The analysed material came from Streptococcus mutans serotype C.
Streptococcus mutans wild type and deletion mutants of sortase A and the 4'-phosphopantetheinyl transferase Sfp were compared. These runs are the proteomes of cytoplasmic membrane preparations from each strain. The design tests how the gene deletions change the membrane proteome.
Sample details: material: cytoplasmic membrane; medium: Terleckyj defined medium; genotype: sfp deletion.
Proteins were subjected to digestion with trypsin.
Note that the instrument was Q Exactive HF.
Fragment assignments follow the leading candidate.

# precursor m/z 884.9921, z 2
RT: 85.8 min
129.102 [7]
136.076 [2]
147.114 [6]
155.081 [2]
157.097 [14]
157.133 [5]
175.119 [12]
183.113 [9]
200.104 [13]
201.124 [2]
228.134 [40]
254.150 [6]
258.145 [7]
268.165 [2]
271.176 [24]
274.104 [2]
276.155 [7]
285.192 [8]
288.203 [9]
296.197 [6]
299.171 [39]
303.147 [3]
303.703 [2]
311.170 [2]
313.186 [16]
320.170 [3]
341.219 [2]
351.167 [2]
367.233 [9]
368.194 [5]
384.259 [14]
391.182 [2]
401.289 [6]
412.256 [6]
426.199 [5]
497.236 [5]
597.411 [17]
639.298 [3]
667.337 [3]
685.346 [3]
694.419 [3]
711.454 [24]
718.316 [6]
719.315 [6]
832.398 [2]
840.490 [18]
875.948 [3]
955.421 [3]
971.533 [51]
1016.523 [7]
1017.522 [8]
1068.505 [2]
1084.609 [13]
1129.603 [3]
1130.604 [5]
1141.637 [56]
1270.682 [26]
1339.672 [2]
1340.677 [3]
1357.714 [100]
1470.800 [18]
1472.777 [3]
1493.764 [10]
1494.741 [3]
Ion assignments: 129.102 (a2), 157.097 (b2), 175.119 (y1), 183.113 (internal IS-18), 200.104 (internal GAA), 201.124 (internal IS), 228.134 (b3), 271.176 (y2-17), 274.104 (internal SEG), 288.203 (y2), 299.171 (b4), 311.170 (internal NPV), 313.186 (internal GAAI), 384.259 (y3-17), 401.289 (y3), 412.256 (b5), 597.411 (y5), 667.337 (b8-18), 685.346 (b8), 694.419 (y6-17), 711.454 (y6), 840.490 (y7), 971.533 (y8), 1084.609 (y9), 1141.637 (y10), 1270.682 (y11), 1340.677 (y12-17), 1357.714 (y12), 1470.800 (y13)
Rank 1: VGAAISEGIMENPVIIR (90%)
Elemental formula: C77H133N21O24S; Share of listed intensity explained: 78%; Protein: Citrate lyase alpha chain (cilA, Q8DUC1); Measured neutral mass: 1767.970 Da; Stretches of unproven order: V1-G2, P13-V14